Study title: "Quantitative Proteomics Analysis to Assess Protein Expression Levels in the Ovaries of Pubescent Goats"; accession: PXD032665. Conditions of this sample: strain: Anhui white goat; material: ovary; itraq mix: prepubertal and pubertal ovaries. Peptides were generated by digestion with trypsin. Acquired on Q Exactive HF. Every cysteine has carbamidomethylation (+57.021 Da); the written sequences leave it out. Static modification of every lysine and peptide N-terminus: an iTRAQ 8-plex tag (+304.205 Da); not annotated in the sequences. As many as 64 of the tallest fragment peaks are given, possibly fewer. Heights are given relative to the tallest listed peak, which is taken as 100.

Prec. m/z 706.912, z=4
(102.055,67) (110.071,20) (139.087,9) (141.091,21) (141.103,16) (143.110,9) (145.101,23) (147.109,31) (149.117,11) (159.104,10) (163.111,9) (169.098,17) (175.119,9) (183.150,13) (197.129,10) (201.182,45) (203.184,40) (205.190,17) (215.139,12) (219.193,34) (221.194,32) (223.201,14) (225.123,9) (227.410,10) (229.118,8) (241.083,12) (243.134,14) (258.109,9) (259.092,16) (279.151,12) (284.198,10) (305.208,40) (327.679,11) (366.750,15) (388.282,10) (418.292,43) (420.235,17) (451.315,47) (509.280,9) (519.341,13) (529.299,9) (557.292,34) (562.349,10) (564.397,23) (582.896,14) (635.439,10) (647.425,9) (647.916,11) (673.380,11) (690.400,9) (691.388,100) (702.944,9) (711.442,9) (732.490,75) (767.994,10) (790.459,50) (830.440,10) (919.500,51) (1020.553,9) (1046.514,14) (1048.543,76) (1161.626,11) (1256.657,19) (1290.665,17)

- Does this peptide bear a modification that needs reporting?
  Nope.

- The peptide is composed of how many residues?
  17 residues long.

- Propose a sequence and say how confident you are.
  LTGDVEELEIQEKPALK
How sure: 99%

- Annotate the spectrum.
  102.055 -> Imm-E | 141.103 -> int PA-CO | 169.098 -> int PA | 215.139 -> int EL-CO | 225.123 -> int EL-H2O | 229.118 -> int VE | 241.083 -> int EE-H2O | 243.134 -> int EL | 258.109 -> int QE | 259.092 -> int EE | 366.750 -> y4^2 | 418.292 -> b1 | 451.315 -> y1 | 519.341 -> b2 | 562.349 -> int EK | 564.397 -> y2 | 582.896 -> y5^2 | 635.439 -> y3 | 647.425 -> y6^2 | 673.380 -> b4-H2O | 691.388 -> b4 | 702.944 -> y7-NH3^2 | 711.442 -> y7^2 | 732.490 -> y4 | 767.994 -> y8^2 | 790.459 -> b5 | 919.500 -> b6 | 1020.553 -> a7 | 1048.543 -> b7 | 1161.626 -> b8 | 1290.665 -> b9

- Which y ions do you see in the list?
  y1, y2, y3, y4, y5, y6, y7 and y8.

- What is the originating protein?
  Cleavage and polyadenylation specificity factor subunit 3 (CPSF3, A0A452EJ68), residues 533 to 549.